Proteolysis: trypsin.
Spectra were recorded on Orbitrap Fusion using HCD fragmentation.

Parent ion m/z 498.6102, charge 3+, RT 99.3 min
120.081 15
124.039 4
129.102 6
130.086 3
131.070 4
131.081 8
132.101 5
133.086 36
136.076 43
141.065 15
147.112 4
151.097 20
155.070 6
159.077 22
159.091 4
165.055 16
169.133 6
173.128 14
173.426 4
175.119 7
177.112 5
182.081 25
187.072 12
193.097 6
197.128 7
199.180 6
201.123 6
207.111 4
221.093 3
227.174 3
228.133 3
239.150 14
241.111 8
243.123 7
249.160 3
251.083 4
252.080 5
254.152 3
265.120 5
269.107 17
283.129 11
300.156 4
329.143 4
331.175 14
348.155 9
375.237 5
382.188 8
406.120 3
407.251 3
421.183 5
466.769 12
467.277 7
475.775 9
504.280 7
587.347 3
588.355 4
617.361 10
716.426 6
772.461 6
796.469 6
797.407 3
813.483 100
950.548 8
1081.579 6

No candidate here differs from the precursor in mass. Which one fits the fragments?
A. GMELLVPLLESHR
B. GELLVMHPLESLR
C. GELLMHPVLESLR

Answer: C (GELLMHPVLESLR). b and y ions matched in the spectrum: 3 for A, 7 for B and 12 for C.

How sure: 99%
Peak identities: 159.077 [a2]; 175.119 [y1]; 187.072 [b2]; 300.156 [b3]; 375.237 [y3]; 382.188 [int LMH]; 407.251 [y7++]; 466.769 [y8-H2O++]; 475.775 [y8++]; 504.280 [y4]; 617.361 [y5]; 716.426 [y6]; 796.469 [y7-NH3]; 813.483 [y7]; 950.548 [y8]; 1081.579 [y9]